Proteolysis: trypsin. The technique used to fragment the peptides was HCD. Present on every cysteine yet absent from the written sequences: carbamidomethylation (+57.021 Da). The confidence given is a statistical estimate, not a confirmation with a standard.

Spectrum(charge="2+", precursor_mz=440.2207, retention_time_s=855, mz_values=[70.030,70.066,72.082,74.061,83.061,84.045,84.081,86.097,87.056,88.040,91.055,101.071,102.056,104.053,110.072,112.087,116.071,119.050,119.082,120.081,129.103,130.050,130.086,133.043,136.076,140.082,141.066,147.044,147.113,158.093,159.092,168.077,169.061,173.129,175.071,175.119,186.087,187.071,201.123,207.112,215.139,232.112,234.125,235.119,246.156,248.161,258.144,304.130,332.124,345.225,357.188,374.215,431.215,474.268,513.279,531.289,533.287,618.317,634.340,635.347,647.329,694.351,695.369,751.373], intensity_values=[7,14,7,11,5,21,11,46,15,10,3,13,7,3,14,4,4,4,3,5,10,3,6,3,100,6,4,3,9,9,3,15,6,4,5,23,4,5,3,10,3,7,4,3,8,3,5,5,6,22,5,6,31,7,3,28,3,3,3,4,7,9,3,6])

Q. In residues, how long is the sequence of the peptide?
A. A total of 8 residues.

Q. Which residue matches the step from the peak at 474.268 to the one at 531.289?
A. Delta = 57.021; match: glycine (G) (residue mass 57.021).

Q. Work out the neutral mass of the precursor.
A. By the relation M = (m/z − 1.00728) × 2, M is 878.427 Da.

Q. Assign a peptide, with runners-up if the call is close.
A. QGYGEGIR
P(correct): 99%

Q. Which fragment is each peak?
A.
84.045  Imm-E-H2O
86.097  Imm-L/I
101.071  a1
102.056  Imm-E
112.087  Imm-R-NH3
136.076  Imm-Y
158.093  a2
168.077  b2-H2O
169.061  b2-NH3
175.119  y1
186.087  b2
187.071  internal GE
332.124  b3-NH3
345.225  y3
431.215  precursor-H2O^2+
474.268  y4
513.279  y5-H2O
531.289  y5
694.351  y6
751.373  y7

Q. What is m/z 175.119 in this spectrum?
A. The signal at m/z 175.119 is annotated y1: the last residue (R), charge 1+.